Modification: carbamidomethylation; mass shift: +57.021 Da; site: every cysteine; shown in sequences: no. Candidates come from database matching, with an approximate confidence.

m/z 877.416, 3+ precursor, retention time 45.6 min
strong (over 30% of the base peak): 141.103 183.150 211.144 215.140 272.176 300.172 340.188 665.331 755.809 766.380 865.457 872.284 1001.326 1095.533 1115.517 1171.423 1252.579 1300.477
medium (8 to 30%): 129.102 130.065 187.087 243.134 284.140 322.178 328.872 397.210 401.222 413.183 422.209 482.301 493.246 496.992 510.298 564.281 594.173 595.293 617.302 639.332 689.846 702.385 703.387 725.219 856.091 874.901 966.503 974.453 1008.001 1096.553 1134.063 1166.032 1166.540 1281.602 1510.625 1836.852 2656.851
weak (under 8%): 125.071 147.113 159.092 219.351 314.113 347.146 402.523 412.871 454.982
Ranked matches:
#1 IWTSEHVFDHPWETVTTAAM[Oxidation]QK (confidence 99%)
PTMs: oxidation on M20
Elemental formula: C119H172N30O36S
Share of listed intensity explained: 41%
Organism: Homo sapiens
Stretches of unproven order: I1-W2, S4-E5, H6-D9, M20-Q21
Identified fragments: 766.38 is y7; 300.17 is b2; 1252.58 is b10; 1095.53 is y10; 272.18 is a2; 665.33 is y6; 1115.52 is b9; 865.46 is y8; 1166.54 is y20²⁺ M+1; 422.21 is y3; 564.28 is y5; 493.25 is y4; 966.50 is y9; 1166.03 is y20²⁺; 413.18 is int(PWE); 129.10 is y1-H2O; 1281.60 is y11; 401.22 is b3; 974.45 is b16-H2O²⁺; 689.85 is y12²⁺; 702.39 is y7-CH4SO; 856.09 is prec-CH4SO³⁺; 617.30 is b5; 159.09 is W immonium; 147.11 is y1

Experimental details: Source organism: Homo sapiens. Cleaved with trypsin. Peptides were fragmented with HCD.